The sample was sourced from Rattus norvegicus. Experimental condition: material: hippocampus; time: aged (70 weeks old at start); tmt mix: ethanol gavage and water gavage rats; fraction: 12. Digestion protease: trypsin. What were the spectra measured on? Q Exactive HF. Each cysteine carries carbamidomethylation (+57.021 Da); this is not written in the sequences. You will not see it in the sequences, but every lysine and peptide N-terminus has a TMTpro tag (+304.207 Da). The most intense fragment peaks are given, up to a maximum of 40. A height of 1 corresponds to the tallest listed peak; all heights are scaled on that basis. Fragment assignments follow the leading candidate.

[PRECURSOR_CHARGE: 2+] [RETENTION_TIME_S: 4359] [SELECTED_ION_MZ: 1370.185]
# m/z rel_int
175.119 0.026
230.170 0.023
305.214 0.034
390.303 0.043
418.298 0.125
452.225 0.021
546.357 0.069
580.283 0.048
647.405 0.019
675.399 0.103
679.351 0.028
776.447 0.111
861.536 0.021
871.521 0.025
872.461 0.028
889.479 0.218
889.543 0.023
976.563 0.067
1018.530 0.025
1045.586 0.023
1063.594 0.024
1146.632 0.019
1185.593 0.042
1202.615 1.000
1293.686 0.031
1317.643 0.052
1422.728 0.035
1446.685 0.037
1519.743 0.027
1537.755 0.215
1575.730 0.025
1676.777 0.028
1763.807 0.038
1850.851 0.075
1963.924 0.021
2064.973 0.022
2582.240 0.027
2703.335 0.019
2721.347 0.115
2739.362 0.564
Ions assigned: y1 175.119; tag ion 305.214; a1 390.303; b1 418.298; y3 452.225; b2 546.357; y4 580.283; a3 647.405; b3 675.399; y5 679.351; b4 776.447; b5-18 871.521; y7-17 872.461; b6 976.563; y8 1018.530; b7-18 1045.586; b7 1063.594; b8-18 1146.632; y10-17 1185.593; y10 1202.615; b9 1293.686; y11 1317.643; b10 1422.728; y12 1446.685; b11-18 1519.743; b11 1537.755; y13 1575.730; y14 1676.777; y15 1763.807; y17 1963.924; y18 2064.973; precursor 2739.362
First choice: LQETLSSTEEDPSEPLVQNYR
ID confidence: high
Other possibilities: n/a
Formula: C111[13C]7H188N28[15N]2O44
Calculated monoisotopic mass: 2738.3571 Da
Explained intensity: 85%
Bond coverage: 15 of 20
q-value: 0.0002